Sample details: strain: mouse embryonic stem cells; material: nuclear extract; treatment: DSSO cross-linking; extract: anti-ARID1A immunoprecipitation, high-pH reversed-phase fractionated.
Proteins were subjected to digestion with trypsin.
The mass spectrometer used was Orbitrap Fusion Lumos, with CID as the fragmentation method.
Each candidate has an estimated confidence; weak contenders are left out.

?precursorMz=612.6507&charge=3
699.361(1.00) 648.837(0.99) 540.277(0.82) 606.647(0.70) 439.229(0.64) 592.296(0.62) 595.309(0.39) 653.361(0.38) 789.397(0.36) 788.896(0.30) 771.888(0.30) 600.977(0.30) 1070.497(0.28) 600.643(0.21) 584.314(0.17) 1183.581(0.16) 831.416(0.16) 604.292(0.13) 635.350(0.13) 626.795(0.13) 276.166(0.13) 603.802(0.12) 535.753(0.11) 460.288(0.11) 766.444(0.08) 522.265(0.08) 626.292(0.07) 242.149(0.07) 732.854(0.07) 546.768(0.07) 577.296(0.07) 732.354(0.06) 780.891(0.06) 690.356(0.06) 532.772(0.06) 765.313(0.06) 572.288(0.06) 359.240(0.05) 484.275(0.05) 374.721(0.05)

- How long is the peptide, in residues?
  A total of 15 residues.

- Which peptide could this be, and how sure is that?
  * LQLEQEEAELLTYTR (very strong)

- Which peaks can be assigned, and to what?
  b2+ = 242.149, y2+ = 276.166, y6-H2O++ = 374.721, y3+ = 439.229, b4+ = 484.275, y4-H2O+ = 522.265, y4+ = 540.277, b5-NH3+ = 595.309, y10-H2O++ = 603.802, y10-NH3++ = 604.292, precursor-H2O+++ = 606.647, y5-H2O+ = 635.350, y5+ = 653.361, y12-H2O++ = 732.354, y12-H2O++ M+1 = 732.854, y6+ = 766.444, y13-H2O++ = 788.896, y13-H2O++ M+1 = 789.397, b9+ = 1070.497, b10+ = 1183.581

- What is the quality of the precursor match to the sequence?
  We calculate m/z 612.6510, so the error is -0.5 ppm.